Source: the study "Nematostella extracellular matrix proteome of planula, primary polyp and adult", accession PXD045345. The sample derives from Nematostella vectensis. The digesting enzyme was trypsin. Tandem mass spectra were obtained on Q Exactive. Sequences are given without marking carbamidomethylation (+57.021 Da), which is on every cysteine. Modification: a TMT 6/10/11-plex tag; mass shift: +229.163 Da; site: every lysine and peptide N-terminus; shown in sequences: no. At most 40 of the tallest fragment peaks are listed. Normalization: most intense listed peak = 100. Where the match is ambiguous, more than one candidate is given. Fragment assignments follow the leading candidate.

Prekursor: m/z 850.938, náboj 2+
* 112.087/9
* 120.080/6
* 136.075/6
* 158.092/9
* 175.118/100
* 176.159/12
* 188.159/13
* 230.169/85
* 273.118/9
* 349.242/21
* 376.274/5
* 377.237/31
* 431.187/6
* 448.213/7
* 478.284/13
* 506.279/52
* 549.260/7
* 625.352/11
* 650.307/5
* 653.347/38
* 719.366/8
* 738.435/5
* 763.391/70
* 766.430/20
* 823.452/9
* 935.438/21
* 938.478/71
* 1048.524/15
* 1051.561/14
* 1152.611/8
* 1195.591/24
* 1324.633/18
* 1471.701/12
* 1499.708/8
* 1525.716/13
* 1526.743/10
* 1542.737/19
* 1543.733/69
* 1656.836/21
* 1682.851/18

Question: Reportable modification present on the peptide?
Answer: No.

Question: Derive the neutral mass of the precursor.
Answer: Neutral mass: 1699.861 Da; formula: (m/z − 1.00728) × 2.

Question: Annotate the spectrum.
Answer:
175.118 y1
230.169 cleaved tag
938.478 b6
763.391 y7
506.279 b2
653.347 b3
377.237 b1
1195.591 y11
349.242 a1
935.438 y9
766.430 b4
1324.633 y12
1048.524 y10
1051.561 b7
478.284 a2
625.352 a3
1526.743 b12
823.452 b5
112.087 immonium R-NH3
273.118 y2-NH3
158.092 y1-NH3
1152.611 b8
448.213 y4
549.260 y5
431.187 y4-NH3
120.080 immonium F
738.435 a4
650.307 y6

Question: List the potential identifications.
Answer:
1. FEFLGDLTTGTDR (confidence 99%)

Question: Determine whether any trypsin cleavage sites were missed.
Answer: No, none.

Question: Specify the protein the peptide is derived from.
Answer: Uncharacterized protein (NEMVEDRAFT_v1g240898, A7RV51), residues 668 to 680.